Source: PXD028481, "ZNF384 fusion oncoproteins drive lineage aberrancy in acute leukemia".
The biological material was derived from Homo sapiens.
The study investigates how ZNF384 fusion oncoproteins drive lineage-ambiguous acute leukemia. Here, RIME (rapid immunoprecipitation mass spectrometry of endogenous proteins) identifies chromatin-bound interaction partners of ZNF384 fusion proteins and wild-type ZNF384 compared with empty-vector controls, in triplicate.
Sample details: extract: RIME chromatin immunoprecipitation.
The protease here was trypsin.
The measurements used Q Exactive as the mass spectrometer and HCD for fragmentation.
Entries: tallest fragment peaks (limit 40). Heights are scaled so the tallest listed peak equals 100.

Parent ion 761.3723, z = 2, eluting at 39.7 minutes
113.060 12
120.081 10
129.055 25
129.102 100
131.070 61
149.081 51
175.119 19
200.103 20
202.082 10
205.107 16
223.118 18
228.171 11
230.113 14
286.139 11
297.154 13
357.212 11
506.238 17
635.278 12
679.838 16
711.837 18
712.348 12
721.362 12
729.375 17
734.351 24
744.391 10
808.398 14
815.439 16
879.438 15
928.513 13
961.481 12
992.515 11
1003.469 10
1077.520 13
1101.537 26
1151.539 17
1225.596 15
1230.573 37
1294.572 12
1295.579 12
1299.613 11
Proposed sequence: VKEGM(ox)NIVEAMER
Certainty: confident, 99%
Theoretical neutral mass: 1520.7327 Da
Share of listed intensity explained: 32%
Backbone bonds with an ion: 8 of 12
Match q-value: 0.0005
Protein match: Peptidyl-prolyl cis-trans isomerase A (PPIA, P62937)
Protein positions: 132-144
Protein's organism: Homo sapiens
Measured neutral mass: 1520.730 Da
Peak labels: 175.119 y1 | 228.171 b2 | 357.212 b3 | 506.238 y4 | 635.278 y5 | 679.838 y12-CH4SO^2 | 711.837 y12^2 | 729.375 precursor-CH4SO^2 | 734.351 y6 | 961.481 y8 | 1101.537 y10-CH4SO | 1230.573 y11-CH4SO | 1294.572 y11 | 1295.579 y11 13C